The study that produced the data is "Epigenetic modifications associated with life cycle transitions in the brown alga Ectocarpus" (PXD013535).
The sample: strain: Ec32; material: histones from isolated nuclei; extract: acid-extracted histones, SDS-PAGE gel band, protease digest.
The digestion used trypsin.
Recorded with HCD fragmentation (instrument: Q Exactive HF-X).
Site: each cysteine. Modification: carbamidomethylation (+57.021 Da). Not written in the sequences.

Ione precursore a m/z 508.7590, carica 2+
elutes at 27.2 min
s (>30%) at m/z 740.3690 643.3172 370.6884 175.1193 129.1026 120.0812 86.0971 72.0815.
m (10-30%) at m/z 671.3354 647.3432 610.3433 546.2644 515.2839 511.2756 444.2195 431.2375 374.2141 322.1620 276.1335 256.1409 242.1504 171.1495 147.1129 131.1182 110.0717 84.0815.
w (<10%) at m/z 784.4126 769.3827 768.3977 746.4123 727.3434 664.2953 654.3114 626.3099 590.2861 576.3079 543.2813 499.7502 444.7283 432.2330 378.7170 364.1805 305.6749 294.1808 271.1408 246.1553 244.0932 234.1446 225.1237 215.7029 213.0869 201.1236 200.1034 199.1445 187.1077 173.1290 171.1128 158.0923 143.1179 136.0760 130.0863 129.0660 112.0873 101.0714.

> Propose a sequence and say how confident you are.
AGFMVHGAAR, 99%

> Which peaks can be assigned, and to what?
- 72.0815: immonium V
- 101.0714: a2
- 110.0717: immonium H
- 112.0873: immonium R-17
- 120.0812: immonium F
- 129.0660: b2
- 158.0923: y1-17
- 175.1193: y1
- 200.1034: internal GAA
- 246.1553: y2
- 256.1409: y5(2+)
- 276.1335: b3
- 305.6749: y6(2+)
- 374.2141: y4
- 444.7283: y8(2+)
- 499.7502: p-18(2+)
- 511.2756: y5
- 610.3433: y6

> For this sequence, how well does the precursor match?
The calculated value is m/z 508.7584, and the resulting error is +1.3 ppm.

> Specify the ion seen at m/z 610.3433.
For m/z 610.3433, the assignment is y6: the last 6 residues (VHGAAR), charge 1+.

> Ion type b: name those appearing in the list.
b2 and b3.